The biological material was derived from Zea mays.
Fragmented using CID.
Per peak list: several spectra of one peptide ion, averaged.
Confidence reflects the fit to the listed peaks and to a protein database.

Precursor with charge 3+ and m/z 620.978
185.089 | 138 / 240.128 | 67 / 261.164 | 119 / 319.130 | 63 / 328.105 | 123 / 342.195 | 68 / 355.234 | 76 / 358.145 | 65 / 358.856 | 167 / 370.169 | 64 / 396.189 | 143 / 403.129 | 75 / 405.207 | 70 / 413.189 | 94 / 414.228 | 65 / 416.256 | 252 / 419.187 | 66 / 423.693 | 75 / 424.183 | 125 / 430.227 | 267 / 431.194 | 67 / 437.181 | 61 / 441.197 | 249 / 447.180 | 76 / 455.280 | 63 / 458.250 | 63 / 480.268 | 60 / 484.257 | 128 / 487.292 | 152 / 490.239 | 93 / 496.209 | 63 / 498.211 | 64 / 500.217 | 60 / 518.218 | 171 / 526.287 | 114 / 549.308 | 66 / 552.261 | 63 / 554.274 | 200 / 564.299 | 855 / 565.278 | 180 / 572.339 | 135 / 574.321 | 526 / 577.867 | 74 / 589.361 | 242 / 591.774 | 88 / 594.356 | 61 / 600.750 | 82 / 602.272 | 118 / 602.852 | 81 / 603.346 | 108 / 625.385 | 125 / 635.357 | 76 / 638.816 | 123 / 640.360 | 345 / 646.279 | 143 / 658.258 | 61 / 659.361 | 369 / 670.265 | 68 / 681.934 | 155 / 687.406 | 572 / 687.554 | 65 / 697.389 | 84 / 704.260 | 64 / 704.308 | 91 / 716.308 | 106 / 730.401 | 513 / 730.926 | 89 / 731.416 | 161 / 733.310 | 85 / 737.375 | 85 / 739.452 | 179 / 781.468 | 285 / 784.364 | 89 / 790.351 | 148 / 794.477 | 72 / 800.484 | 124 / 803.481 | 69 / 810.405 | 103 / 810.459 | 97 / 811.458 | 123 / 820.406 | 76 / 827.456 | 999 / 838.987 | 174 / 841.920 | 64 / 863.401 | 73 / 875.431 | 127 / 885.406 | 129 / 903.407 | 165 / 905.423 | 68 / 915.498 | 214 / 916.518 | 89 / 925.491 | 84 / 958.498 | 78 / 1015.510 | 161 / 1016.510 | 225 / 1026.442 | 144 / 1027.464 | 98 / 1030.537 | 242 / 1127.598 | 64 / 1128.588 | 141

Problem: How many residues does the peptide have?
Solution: The peptide has 19 residues.

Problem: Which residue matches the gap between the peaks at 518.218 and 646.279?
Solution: The peaks are 128.061 apart, matching glutamine (Q) with residue mass 128.059.

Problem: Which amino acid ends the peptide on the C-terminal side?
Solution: Residue: lysine (K).

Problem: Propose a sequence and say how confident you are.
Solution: MSDLAQSLGMPAGLGDGLK (99%)

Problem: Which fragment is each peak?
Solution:
414.228,y9++
419.187,a4+
447.180,b4+
500.217,b5-H2O+
518.218,b5+
646.279,b6+
659.361,y7+
730.401,y8+
731.416,y8+ isotope
733.310,b7+
827.456,y9+
885.406,b9-H2O+
903.407,b9+
958.498,y10+
1015.510,y11+
1128.588,y12+

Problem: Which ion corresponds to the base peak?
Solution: The peak at m/z 827.456 comes from y9+, that is, the last 9 residues (PAGLGDGLK), charge 1+.

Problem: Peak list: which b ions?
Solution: b4, b5, b6, b7 and b9.

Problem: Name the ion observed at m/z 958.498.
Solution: m/z: 958.498 | Ion: y10+ | Description: the last 10 residues (MPAGLGDGLK), charge 1+

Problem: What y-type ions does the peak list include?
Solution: y7, y8, y9, y10, y11 and y12.